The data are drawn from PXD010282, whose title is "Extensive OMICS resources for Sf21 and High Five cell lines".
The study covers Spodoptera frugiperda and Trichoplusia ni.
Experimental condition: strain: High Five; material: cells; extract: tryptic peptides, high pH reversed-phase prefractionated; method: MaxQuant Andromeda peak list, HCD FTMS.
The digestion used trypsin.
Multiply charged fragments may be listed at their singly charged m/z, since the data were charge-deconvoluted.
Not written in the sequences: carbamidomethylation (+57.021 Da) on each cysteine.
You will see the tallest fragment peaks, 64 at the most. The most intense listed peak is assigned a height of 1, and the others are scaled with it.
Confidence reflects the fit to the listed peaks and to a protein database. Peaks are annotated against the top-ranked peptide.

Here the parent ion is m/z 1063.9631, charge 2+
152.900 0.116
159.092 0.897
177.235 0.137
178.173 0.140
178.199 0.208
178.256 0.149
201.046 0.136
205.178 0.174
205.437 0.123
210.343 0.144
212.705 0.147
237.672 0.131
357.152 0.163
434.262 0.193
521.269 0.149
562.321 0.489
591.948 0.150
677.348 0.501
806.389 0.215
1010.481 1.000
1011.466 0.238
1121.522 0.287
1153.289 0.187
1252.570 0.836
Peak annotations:
y4 434.262
y5 562.321
y6 677.348
y7 806.389
y9 1010.481
y10-NH3 1121.522
int. NNQ 357.152
Imm-W 159.092
Peptide matches:
1. MGWGSNNQNQGFEDQSTVK (prob. 90%)
Calculated mass: 2125.9123 Da
Intensity explained: 54%
Bonds covered: 5 of 18
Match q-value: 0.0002
Source protein: Immediate early response 3-interacting protein 1 (LOC113503387, A0A7E5WK81)
Species: Trichoplusia ni
Measured neutral mass: 2125.912 Da
Order not fixed by the main ion series: M1-Q10, G11-F12, S16-K19